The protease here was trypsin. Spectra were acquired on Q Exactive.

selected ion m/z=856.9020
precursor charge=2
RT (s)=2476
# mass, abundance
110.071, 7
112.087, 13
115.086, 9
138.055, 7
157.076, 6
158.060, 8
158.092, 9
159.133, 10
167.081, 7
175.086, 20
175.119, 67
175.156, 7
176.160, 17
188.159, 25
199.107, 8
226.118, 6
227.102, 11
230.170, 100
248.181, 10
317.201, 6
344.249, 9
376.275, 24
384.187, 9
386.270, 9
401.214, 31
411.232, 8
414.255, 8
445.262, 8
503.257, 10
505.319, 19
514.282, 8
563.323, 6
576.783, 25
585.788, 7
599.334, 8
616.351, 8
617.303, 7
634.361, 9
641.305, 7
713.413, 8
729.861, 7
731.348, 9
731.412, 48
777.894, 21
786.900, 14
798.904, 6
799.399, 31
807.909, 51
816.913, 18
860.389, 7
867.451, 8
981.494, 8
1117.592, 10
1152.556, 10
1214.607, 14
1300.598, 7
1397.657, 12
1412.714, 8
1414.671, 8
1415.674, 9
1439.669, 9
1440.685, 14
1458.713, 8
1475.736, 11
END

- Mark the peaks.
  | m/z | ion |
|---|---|
| 175.119 | y1 |
| 401.214 | y3 |
| 414.255 | b2 |
| 599.334 | b4 |
| 158.092 | y1-NH3 |
| 384.187 | y3-NH3 |
| 617.303 | y5-H3PO4 |
| 731.348 | y6-H3PO4 |
| 860.389 | y7-H3PO4 |
| 867.451 | b6-NH3 |
| 981.494 | b7-NH3 |
| 1214.607 | b9-H3PO4 |
| 1440.685 | b11-H3PO4 |
| 807.909 | precursor-H3PO4++ |
| 112.087 | imm. R-NH3 |
| 230.170 | whole tag |

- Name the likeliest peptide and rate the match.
  1. (tmt)-PSANRENFS(ph)PER, probability 99%

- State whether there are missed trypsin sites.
  1 left uncut: after R5.